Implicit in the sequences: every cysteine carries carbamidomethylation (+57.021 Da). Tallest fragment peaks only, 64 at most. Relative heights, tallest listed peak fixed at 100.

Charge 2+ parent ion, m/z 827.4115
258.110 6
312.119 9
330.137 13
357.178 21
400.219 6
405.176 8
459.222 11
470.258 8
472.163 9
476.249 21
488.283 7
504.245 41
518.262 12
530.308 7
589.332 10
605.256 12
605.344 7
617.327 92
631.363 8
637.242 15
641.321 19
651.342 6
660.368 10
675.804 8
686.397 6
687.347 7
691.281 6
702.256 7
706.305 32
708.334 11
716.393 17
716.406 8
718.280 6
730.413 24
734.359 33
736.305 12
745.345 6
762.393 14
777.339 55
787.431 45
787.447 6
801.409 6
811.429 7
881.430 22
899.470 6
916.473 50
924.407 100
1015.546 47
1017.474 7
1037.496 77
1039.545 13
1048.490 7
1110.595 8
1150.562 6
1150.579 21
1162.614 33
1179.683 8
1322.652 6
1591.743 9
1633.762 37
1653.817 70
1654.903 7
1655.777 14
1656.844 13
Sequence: VGEAFIIFATDEDAR (0.99)
Modified residues: none
Calculated monoisotopic mass: 1652.8046 Da
Precursor mass error: +2.3 ppm
Share of listed intensity explained: 48%
Backbone bonds with an ion: 7 of 14
Measured neutral mass: 1652.808 Da
Annotated peaks:
- 258.110: int GEA
- 357.178: b4
- 405.176: int GEAF
- 476.249: a5
- 504.245: b5
- 589.332: a6
- 605.256: y5
- 617.327: b6
- 706.305: y6
- 730.413: b7
- 777.339: y7
- 924.407: y8
- 1037.496: y9
- 1150.579: y10
- 1653.817: precursor

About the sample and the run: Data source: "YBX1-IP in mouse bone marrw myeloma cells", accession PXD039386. The material is from Mus musculus. Sample conditions: material: bone marrow myeloma cells; treatment: immunoprecipitation with anti-YBX1 antibody; extract: YBX1 immunoprecipitate, in-gel trypsin digest. Proteins were proteolysed with trypsin. Run on Q Exactive HF, fragmented with CID.